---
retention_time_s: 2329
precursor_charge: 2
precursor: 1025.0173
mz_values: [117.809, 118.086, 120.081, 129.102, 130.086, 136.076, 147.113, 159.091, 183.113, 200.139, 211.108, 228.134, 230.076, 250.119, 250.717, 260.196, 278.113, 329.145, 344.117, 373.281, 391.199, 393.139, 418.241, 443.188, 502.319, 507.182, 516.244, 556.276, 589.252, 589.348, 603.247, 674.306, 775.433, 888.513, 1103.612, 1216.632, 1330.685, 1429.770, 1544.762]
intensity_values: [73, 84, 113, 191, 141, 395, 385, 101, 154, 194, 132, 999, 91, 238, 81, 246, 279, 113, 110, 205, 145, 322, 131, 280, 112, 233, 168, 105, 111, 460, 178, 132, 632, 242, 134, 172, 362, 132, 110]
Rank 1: INYNDVNNDVIWSEIIK, probability 0.99
Mods: none
Elemental formula: C92H141N23O30
Mass error: -0.7 ppm
Intensity explained: 84%
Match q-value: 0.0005
Precursor neutral mass: 2048.020 Da
Residues the ladder does not order: I1-N2, N4-D5, N7-V10
Assigned peaks:
mz,ion
147.113,y1
260.196,y2
373.281,y3
502.319,y4
589.348,y5
775.433,y6
888.513,y7
1330.685,y11
1429.770,y12
228.134,b2
391.199,b3
129.102,y1-H2O
130.086,y1-NH3
211.108,b2-NH3
603.247,b5-NH3
200.139,a2
230.076,ND internal
250.119,NY-CO internal
278.113,NY internal
329.145,NDV internal
344.117,NND internal
393.139,YND internal
443.188,NDVN internal
507.182,NYND internal
516.244,IWSE internal
136.076,imm(Y)
159.091,imm(W)

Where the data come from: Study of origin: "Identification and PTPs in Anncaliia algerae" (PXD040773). The analysed material came from Anncaliia algerae. Conditions of this sample: material: purified polar tubes from germinated spores; extract: sequential extract: 2.5% SDS, then 2.5% SDS with 100 mM DTT. Proteolytic enzyme: trypsin. Instrument and fragmentation method: Q Exactive HF, HCD.